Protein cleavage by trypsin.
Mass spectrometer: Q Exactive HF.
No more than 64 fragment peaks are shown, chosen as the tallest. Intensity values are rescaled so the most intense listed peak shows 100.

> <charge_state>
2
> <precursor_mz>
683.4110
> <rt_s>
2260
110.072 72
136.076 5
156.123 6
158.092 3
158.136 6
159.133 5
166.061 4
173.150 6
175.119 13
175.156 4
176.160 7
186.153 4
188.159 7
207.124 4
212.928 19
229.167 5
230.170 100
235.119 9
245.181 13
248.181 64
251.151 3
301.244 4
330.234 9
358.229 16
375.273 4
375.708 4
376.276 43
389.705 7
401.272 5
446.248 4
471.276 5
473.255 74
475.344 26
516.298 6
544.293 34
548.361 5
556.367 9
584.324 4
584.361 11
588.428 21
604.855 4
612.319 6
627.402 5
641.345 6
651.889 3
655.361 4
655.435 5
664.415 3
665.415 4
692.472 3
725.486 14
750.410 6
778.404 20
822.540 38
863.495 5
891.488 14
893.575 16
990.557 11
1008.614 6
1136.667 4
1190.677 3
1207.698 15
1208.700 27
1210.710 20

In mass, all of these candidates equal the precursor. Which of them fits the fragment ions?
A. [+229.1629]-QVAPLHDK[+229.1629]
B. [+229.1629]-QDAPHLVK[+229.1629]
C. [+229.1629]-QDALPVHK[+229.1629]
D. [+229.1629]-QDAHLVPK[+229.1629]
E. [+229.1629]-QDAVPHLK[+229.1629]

B.

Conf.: confident
Marked peaks: 230.170 = cleaved tag; 473.255 = b2; 110.072 = immonium H; 376.276 = y1; 822.540 = y5; 544.293 = b3; 475.344 = y2; 588.428 = y3; 778.404 = b5; 358.229 = b1; 893.575 = y6; 725.486 = y4; 891.488 = b6; 990.557 = b7; 235.119 = int. PH; 330.234 = a1; 389.705 = b5(2+); 516.298 = a3; 641.345 = b4; 750.410 = a5; 863.495 = a6; 207.124 = int. PH-28; 446.248 = b6(2+); 251.151 = int. HL